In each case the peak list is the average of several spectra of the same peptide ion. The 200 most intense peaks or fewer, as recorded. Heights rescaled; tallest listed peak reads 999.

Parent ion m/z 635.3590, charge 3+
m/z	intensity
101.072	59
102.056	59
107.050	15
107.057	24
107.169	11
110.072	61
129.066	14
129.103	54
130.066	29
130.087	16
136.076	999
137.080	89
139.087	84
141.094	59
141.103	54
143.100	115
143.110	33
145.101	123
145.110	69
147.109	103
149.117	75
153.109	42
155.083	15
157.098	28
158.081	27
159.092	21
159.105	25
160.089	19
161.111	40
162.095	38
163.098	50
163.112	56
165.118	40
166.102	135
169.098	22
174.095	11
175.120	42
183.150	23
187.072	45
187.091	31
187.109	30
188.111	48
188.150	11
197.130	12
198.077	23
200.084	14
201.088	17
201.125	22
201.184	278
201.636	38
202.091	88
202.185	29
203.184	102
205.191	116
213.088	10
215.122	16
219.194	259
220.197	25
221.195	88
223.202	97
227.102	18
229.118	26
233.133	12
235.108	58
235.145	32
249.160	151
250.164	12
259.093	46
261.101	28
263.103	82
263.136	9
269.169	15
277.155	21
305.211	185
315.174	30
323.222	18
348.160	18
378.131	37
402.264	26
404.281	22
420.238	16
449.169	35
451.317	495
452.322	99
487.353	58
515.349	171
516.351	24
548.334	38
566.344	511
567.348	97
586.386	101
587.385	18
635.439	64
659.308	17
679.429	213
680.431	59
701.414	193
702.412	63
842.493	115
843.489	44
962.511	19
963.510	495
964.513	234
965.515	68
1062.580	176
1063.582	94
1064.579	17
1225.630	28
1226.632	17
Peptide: (+304.21)-PIADFDVYIDK(+304.21)
Estimated confidence: 99%
Modified residues: an iTRAQ 8-plex tag on the N-terminus and an iTRAQ 8-plex tag on K11
Chemical formula: C75[13C]14H138N18[15N]2O25
Backbone bonds with an ion: 9 of 10
Protein match: NADP-dependent malic enzyme (maeB, P76558)
Protein's organism: Escherichia coli
Annotated peaks:
ion	m/z
imm Y	136.076
imm Y+i	137.080
internal AD	187.072
internal ID-CO	201.125
internal ID	229.118
internal DF-CO	235.108
internal VY-CO	235.145
internal YI-CO	249.160
internal YI-CO+i	250.164
internal DF	263.103
internal VY	263.136
internal YI	277.155
intact tag	305.211
internal DFD	378.131
b1	402.264
internal ADFD	449.169
y1	451.317
y1+i	452.322
a2	487.353
b2	515.349
b2+i	516.351
y2-H2O	548.334
y2	566.344
y2+i	567.348
b3	586.386
b3+i	587.385
y3	679.429
y3+i	680.431
b4	701.414
b4+i	702.412
y4	842.493
y4+i	843.489
b6	963.510
b6+i	964.513
b6+2i	965.515
b7	1062.580
b7+i	1063.582
b7+2i	1064.579
b8	1225.630
b8+i	1226.632

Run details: Sample origin: Escherichia coli. For these spectra the fragmentation method was HCD.